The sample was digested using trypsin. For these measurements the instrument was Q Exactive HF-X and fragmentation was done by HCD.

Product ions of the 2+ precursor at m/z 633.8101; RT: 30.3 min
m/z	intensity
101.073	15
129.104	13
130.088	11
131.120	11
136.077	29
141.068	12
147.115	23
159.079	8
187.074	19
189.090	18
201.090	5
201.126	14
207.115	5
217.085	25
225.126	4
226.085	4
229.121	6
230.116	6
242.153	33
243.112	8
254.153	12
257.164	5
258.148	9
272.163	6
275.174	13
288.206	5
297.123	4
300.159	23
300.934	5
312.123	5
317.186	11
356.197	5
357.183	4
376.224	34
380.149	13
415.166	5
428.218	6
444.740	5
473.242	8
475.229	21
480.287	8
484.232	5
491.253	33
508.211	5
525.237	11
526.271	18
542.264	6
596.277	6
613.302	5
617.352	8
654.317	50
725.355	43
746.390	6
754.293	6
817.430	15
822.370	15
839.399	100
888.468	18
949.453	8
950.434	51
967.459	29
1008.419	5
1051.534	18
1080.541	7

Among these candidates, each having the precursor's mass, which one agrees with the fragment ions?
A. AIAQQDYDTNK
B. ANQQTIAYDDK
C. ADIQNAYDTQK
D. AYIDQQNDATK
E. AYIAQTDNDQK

C, that is, ADIQNAYDTQK. For the b and y ions, the match counts are 1 for A, 1 for B, 15 for C, 1 for D and 2 for E.

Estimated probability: 0.99
Fragment annotation: 101.07 imm Q; 129.10 y1-H2O; 130.09 y1-NH3; 136.08 imm Y; 147.12 y1; 159.08 a2; 187.07 b2; 189.09 int. DT-CO; 201.13 int. DI-CO; 217.09 int. DT; 229.12 int. DI; 230.12 int. TQ; 242.15 int. IQ; 243.11 int. QN; 257.16 y2-H2O; 258.15 y2-NH3; 272.16 a3; 275.17 y2; 300.16 b3; 356.20 int. IQN; 357.18 int. DIQ; 376.22 y3; 380.15 int. YDT; 428.22 b4; 473.24 y4-H2O; 475.23 y8-H2O^2+; 484.23 y8^2+; 491.25 y4; 508.21 int. YDTQ; 525.24 b5-NH3; 542.26 b5; 596.28 b6-NH3; 613.30 b6; 654.32 y5; 725.36 y6; 822.37 y7-NH3; 839.40 y7; 949.45 y8-H2O; 950.43 y8-NH3; 967.46 y8; 1080.54 y9